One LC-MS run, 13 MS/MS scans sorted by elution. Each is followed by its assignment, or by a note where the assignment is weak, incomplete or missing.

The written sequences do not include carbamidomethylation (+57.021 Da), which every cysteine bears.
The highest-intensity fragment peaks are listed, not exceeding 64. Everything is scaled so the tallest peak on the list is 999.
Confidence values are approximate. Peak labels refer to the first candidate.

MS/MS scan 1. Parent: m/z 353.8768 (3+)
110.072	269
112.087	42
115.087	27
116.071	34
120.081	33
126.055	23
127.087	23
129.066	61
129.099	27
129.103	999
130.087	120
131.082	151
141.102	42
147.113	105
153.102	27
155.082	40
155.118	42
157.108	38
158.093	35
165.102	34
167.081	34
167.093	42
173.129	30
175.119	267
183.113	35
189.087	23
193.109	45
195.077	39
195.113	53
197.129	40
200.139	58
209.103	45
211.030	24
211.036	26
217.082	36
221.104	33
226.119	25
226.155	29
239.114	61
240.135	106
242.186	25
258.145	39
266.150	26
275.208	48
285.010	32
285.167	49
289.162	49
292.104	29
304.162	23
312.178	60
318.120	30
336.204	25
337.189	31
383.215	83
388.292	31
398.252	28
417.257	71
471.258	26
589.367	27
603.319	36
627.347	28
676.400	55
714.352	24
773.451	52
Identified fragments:
147.11 → y1 +K
275.21 → y2 +K
388.29 → y3 +L
589.37 → y5 +SN
676.40 → y6 +S
773.45 → y7 +P
471.26 → b5
129.10 → y1-H2O
130.09 → y1-NH3
131.08 → a2
Potential peptides:
  SAKPSSNLKK | 90%
Share of listed intensity explained: 39%
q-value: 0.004
Protein's organism: Mus musculus

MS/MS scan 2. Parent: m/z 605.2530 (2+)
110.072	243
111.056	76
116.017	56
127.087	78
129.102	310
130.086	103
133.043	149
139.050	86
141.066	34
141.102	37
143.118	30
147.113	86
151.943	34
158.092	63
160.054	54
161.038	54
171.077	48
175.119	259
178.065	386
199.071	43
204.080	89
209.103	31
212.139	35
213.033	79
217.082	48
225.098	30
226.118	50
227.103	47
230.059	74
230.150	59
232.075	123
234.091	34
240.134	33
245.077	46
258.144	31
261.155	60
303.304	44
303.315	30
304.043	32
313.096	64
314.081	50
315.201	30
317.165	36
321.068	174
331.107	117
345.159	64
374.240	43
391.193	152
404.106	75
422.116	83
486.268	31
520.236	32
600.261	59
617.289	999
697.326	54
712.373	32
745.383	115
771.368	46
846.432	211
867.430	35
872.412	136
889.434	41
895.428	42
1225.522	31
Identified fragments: no assignments
Potential peptides: not identified

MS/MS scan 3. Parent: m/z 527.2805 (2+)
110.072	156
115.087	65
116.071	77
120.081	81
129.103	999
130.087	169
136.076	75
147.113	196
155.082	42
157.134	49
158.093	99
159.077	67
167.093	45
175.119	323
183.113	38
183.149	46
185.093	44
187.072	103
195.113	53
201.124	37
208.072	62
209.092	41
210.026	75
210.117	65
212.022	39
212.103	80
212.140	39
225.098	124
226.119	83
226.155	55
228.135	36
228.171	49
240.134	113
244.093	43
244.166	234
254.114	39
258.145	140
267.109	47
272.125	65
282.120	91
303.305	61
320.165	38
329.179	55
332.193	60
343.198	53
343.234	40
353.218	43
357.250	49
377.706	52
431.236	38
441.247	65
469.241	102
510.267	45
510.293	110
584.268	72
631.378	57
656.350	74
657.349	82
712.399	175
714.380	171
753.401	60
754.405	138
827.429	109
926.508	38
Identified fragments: no assignments
Potential peptides: unassigned

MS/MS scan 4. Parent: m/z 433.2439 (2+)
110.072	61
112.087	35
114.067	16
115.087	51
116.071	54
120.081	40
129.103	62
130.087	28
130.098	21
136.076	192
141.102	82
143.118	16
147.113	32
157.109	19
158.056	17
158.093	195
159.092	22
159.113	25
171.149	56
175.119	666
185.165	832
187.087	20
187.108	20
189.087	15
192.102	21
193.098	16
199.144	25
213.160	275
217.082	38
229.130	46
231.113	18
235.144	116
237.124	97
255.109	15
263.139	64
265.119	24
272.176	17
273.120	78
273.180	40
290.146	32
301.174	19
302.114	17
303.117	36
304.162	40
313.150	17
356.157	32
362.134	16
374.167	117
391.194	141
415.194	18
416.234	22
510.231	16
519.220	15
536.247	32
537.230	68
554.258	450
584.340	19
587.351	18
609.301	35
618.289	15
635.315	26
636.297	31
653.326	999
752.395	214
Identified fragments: no assignments
Potential peptides: unidentified

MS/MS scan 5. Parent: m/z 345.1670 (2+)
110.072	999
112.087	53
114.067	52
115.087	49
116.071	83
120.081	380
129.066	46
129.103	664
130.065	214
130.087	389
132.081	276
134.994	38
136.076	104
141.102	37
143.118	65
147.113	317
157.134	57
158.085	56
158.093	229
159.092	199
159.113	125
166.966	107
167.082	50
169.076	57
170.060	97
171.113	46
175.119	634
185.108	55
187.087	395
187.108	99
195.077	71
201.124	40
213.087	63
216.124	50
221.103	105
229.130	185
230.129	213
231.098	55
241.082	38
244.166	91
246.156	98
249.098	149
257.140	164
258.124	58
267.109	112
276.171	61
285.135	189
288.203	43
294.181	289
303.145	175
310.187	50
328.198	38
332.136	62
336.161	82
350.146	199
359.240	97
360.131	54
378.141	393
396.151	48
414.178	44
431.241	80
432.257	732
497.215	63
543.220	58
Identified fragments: no assignments
Potential peptides: no peptide assigned

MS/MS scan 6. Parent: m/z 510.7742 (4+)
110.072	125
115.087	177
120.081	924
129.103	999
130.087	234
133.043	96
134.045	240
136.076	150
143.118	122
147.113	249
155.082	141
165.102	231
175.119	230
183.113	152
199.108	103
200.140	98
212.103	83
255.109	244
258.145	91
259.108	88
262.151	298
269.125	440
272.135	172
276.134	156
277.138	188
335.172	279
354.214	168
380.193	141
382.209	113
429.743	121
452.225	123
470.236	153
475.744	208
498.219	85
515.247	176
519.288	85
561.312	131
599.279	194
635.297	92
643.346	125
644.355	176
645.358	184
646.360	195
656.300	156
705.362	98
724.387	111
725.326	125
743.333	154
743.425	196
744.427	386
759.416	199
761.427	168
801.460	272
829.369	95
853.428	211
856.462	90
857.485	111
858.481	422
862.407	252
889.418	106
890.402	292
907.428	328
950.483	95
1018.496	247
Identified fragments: no assignments
Potential peptides: none found

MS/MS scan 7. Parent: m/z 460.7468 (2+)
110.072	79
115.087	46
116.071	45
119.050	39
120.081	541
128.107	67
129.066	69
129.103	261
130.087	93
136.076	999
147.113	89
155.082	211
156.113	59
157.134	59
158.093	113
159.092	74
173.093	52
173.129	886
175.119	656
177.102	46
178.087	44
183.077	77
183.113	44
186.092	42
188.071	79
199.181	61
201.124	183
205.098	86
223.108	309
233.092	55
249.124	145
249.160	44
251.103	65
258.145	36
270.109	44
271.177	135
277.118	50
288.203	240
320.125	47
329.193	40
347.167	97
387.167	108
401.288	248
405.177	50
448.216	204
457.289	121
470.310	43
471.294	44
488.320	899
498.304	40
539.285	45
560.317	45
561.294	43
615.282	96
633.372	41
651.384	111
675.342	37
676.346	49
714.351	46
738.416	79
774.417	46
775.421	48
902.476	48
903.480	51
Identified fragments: no assignments
Potential peptides: no peptide assigned

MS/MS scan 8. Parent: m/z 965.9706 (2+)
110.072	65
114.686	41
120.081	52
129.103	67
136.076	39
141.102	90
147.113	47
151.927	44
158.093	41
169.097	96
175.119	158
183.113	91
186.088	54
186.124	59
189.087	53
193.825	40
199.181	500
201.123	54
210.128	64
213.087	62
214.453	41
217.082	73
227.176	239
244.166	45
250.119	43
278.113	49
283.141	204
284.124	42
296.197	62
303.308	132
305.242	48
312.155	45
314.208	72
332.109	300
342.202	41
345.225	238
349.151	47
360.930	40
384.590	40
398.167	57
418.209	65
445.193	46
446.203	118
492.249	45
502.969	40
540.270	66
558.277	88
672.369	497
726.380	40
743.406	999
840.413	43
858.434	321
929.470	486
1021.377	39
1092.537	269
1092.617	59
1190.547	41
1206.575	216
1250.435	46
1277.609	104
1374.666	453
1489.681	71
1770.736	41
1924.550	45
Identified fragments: no assignments
Potential peptides: not identified

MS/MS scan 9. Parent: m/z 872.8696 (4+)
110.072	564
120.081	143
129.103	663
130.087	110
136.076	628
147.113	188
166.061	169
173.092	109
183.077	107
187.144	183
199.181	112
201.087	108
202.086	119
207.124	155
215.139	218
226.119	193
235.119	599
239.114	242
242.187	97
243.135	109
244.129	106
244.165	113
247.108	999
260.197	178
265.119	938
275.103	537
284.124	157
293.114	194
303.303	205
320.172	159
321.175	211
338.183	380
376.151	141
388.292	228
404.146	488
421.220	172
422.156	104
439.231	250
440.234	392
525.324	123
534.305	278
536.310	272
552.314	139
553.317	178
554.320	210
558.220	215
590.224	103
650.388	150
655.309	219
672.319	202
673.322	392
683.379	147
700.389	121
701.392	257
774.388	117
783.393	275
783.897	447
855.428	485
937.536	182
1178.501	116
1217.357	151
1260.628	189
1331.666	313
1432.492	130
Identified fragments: no assignments
Potential peptides: unassigned

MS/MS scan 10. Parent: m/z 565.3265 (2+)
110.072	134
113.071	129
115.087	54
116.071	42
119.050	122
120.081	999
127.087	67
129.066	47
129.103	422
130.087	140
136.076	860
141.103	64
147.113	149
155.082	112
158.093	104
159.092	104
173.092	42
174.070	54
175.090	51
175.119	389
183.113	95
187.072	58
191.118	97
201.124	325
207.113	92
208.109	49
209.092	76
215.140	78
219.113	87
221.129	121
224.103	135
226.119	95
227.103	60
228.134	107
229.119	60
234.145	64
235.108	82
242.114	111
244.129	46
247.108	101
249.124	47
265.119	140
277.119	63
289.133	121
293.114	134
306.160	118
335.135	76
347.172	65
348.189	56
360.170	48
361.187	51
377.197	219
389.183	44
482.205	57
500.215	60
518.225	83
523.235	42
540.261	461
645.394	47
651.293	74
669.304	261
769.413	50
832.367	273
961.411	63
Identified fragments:
147.11 → y1 +K
244.13 → b2 +KD
769.41 → b6
129.10 → y1-H2O
130.09 → y1-NH3
226.12 → b2-H2O
227.10 → b2-NH3
110.07 → immonium H
Potential peptides:
  KDLM(ox)KHTLK | 45%

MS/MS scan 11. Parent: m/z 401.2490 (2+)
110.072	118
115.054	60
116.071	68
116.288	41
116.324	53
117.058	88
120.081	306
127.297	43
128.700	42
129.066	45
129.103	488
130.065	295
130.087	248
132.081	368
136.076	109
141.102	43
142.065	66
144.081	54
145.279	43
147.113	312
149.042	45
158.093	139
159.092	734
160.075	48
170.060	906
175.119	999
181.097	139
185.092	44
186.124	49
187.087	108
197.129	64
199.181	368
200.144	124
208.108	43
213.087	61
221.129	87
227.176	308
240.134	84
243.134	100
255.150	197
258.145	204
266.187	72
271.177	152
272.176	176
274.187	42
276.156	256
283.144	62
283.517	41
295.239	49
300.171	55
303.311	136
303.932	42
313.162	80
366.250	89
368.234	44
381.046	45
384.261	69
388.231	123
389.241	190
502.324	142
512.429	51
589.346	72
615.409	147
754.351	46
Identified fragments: no assignments
Potential peptides: no confident match

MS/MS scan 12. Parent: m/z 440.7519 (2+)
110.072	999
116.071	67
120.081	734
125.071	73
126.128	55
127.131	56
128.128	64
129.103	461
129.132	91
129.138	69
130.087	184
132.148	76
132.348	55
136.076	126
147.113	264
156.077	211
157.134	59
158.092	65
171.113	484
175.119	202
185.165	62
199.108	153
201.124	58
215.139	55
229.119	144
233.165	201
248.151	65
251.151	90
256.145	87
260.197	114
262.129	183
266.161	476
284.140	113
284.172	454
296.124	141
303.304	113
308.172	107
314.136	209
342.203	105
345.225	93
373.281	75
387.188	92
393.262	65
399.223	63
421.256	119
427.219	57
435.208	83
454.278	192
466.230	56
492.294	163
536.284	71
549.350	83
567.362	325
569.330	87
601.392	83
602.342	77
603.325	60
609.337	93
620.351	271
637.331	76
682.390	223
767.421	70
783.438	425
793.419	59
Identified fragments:
147.11 → y1 +K
284.17 → y2 +H
682.39 → y6
783.44 → y7 +T
199.11 → b2 +PT
129.10 → y1-H2O
130.09 → y1-NH3
266.16 → y2-H2O
171.11 → a2
399.22 → int(VDLA)
110.07 → immonium H
Potential peptides:
  PTVDLAHK | 25%
  LVAHDIGR | 20%

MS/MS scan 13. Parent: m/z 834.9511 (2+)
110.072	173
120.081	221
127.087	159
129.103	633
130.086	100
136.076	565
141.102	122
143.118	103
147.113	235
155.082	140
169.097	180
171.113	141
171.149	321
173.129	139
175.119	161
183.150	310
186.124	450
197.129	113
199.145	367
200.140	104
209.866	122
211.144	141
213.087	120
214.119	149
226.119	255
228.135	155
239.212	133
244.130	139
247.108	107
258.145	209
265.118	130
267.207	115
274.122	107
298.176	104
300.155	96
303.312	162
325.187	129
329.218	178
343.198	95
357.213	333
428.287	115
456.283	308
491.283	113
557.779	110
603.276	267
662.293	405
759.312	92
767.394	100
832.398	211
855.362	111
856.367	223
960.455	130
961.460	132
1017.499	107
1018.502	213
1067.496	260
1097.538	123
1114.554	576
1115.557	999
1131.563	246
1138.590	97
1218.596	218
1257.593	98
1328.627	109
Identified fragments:
175.12 → y1 +R
662.29 → y5
832.40 → y7 +GL
960.46 → y8 +Q
171.11 → b2 +LG
143.12 → a2
961.46 → y8 isotope
Potential peptides:
  LGAPLSGLQGLPECTR | 60%
  VVVSGLPPSGSWQDLK | 20%

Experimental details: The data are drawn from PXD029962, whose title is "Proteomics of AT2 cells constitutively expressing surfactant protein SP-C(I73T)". The sample derives from Mus musculus. Experimental condition: strain: C57BL/6J; material: isolated lung alveolar type 2 cells; genotype: wild type (WT/CreERT). The proteins underwent trypsin digestion. The measurements used Q Exactive HF as the mass spectrometer and HCD for fragmentation.